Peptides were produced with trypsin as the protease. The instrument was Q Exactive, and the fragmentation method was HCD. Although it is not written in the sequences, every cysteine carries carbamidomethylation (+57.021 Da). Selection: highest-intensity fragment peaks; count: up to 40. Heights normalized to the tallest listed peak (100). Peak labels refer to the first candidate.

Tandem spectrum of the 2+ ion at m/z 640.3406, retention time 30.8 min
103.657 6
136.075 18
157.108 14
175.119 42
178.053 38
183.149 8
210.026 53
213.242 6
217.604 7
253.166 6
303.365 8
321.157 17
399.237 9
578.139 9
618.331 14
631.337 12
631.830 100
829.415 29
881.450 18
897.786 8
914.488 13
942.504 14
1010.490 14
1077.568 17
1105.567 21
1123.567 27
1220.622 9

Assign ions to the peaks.
175.119 = y1 +R, 881.450 = y8, 1010.490 = y9 +E, 1123.567 = y10 +I, 399.237 = b3 +RIE, 829.415 = b8, 942.504 = b9 +L, 1105.567 = b10 +Y, 157.108 = y1-H2O, 321.157 = y2-NH3, 253.166 = b2-NH3, 1077.568 = a10, 631.337 = precursor-H2O²⁺, 631.830 = precursor-NH3²⁺, 136.075 = immonium Y

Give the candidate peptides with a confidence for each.
#1 RIETASGNLYR | 99%

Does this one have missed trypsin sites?
Yes; the enzyme missed 1, after R1.

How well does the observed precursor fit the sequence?
Calculated m/z: 640.3413; error: -1.1 ppm.